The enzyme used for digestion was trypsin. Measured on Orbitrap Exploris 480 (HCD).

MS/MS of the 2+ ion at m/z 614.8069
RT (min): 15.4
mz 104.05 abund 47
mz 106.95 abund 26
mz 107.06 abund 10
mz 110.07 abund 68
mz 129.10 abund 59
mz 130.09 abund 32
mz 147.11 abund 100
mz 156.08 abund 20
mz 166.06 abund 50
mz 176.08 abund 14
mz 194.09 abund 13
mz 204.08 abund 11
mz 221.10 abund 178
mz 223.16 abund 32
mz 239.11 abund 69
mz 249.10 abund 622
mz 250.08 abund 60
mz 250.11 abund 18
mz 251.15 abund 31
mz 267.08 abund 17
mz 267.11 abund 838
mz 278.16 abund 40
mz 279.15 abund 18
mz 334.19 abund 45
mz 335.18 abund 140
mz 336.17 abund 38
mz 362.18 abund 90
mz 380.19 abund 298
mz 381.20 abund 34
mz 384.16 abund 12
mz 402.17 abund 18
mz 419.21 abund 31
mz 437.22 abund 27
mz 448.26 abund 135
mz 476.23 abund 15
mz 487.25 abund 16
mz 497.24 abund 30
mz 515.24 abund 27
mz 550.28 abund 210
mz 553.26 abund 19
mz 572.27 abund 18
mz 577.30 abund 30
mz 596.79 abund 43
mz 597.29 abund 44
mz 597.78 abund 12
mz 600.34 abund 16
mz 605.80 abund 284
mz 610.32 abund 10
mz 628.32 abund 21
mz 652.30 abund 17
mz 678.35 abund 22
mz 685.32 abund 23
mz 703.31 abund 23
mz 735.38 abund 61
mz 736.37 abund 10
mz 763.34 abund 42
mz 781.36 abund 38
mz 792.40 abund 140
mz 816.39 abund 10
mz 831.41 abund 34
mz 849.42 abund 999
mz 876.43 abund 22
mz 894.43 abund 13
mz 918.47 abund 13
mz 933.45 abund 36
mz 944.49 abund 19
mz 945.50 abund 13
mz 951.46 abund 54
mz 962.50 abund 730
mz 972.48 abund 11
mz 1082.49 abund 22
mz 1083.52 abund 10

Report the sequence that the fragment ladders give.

Charge 2+ and m/z 614.8069 put the neutral mass of the precursor at 1227.599 Da.

Stepping through the y ions from the C-terminus, beginning from water plus a proton (19.018):
y1 147.11: +128.09 = K
y2 278.16: +131.05 = M
y3 335.18: +57.02 = G
y4 448.26: +113.08 = L/I
y5 577.30: +129.04 = E
y6 678.35: +101.05 = T
y7 735.38: +57.03 = G
y8 792.40: +57.02 = G
y9 849.42: +57.02 = G
y10 962.50: +113.08 = L/I
The last y ion falls 266.11 short of MH+, which corresponds to maybe E + H; order not shown

b ladder, read from the N-terminal end, beginning with a proton (1.007):
b2 267.11: +266.10 = maybe E + H; order not shown
b3 380.19: +113.08 = L/I
b4 437.22: +57.03 = G
b(n) 781.36: +344.14 = residues left unassigned
b(n) 894.43: +113.07 = L/I
b(n) 951.46: +57.03 = G
b(n) 1082.49: +131.03 = M
From the last b ion to the whole peptide (MH+ - H2O): 128.11 = K

That gives [266.10]LGGGTELGMK; these steps do not settle the rest. L is written for L/I.

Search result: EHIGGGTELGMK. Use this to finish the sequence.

266.10 Da is EH, whose residues add up to 266.102.
Total: 1227.592 Da calculated, 1227.599 Da from the precursor.

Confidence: 0.99
Peak identities:
immonium M: 104.05
immonium H: 110.07
y1-18: 129.10
y1-17: 130.09
y1: 147.11
int. HI-28: 223.16
a2: 239.11
b2-18: 249.10
int. HI: 251.15
b2: 267.11
y2: 278.16
y3: 335.18
b3-18: 362.18
b3: 380.19
b4-18: 419.21
b4: 437.22
y4: 448.26
b10^2: 476.23
y11^2: 550.28
y5: 577.30
precursor-18^2: 605.80
y6: 678.35
y7: 735.38
b8-18: 763.34
b8: 781.36
y8: 792.40
y9-18: 831.41
y9: 849.42
b9-18: 876.43
b9: 894.43
b10-18: 933.45
y10-18: 944.49
b10: 951.46
y10: 962.50
b11: 1082.49